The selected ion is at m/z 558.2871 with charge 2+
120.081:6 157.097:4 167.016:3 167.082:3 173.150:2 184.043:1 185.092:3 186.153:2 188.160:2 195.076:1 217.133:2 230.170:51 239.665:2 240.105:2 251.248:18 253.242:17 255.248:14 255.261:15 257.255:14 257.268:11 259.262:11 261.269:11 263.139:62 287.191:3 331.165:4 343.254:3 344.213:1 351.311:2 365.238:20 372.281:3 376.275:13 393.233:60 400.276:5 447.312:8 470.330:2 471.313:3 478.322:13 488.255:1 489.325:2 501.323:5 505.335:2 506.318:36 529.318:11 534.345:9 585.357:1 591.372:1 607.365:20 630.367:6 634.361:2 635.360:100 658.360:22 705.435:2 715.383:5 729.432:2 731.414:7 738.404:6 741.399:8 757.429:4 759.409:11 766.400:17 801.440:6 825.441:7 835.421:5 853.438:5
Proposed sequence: [TMT6plex]-YIEMSPF (highly likely)
Modified residues: a TMT 6/10/11-plex tag on the N-terminus | Calculated monoisotopic mass: 1114.5572 Da | Error: +2.2 ppm | Taxon: Pisum sativum | Measured neutral mass: 1114.560 Da | Specificity: one end was not made by the enzyme
Peak identities: immonium F = 120.081, int. SP-CO = 157.097, int. SP-H2O = 167.082, int. SP = 185.092, tag ion = 230.170, y2 = 263.139, a1 = 365.238, b1 = 393.233, a2 = 478.322, b2 = 506.318, a3 = 607.365, b3 = 635.360, a4 = 738.404, b4 = 766.400, a5 = 825.441, b5-H2O = 835.421, b5 = 853.438

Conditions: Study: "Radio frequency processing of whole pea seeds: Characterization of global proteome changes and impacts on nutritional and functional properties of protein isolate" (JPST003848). The sample analysed here came from Lathyrus oleraceus subsp. oleraceus. The sample: material: seed protein isolate. Proteolysis was carried out with trypsin. The mass spectrometer used for acquisition was Q Exactive.